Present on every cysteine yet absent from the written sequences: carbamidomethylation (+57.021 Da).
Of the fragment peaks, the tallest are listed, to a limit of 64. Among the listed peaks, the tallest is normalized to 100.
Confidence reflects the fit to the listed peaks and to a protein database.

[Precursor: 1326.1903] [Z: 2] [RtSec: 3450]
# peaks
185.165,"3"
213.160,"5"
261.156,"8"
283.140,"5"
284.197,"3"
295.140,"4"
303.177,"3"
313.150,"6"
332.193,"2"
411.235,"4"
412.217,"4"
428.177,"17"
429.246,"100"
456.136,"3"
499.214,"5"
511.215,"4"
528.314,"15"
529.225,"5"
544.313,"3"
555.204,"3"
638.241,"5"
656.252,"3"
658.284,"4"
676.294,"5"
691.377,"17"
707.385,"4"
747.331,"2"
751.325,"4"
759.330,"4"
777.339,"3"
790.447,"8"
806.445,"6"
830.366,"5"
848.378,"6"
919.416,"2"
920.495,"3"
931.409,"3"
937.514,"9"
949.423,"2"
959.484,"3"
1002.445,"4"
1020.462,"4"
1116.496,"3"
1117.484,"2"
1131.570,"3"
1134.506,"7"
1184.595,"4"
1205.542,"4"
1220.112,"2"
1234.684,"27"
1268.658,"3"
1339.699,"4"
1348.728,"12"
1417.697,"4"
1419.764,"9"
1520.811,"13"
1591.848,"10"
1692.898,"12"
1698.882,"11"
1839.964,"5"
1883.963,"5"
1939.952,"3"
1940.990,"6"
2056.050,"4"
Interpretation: IVAPSQDTFTATANPSLFVYVPANK
ID confidence: confident, 99%
Modifications: none
Calculated monoisotopic mass: 2650.3643 Da
Error: +0.7 ppm
Explained intensity: 72%
Backbone bonds with an ion: 17 of 24
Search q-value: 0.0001
Protein match: Sll1891 protein (sll1891, P74109)
Protein's organism: Synechocystis sp.
Order taken from the database: I1-V2, P4-Q6, D7-T8, P15-L17, N24-K25
Fragment assignments: 185.165: a_2 | 213.160: b_2 | 261.156: y_2 | 283.140: int ANP | 284.197: b_3 | 295.140: int PSQ-H2O | 313.150: int PSQ | 332.193: y_3 | 411.235: y_4-H2O | 412.217: y_4-NH3 | 428.177: int PSQD | 429.246: y_4 | 528.314: y_5 | 529.225: int PSQDT | 544.313: int PSLFV | 676.294: int PSQDTF | 691.377: y_6 | 790.447: y_7 | 937.514: y_8 | 959.484: b_9 | 1131.570: b_11 | 1184.595: y_22 2+ | 1220.112: y_23 2+ | 1234.684: y_11 | 1348.728: y_12 | 1417.697: b_14 | 1419.764: y_13 | 1520.811: y_14 | 1591.848: y_15 | 1692.898: y_16 | 1839.964: y_17 | 2056.050: y_19

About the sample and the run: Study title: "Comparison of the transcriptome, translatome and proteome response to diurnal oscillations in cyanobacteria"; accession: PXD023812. Sampled organism(s): Synechocystis sp. PCC 6803 substr. GT-I. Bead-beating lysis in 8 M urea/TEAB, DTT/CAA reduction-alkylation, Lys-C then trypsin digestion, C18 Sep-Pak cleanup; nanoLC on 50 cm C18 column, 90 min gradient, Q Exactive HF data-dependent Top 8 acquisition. Recorded for this sample: strain: PCC 6803 substrain GT-I; material: cells; medium: BG-11; setting: turbidostat photobioreactor, artificial day-night light regime, 7% CO2. Peptides were generated by digestion with trypsin. The spectra come from Q Exactive HF, and fragmentation was by HCD.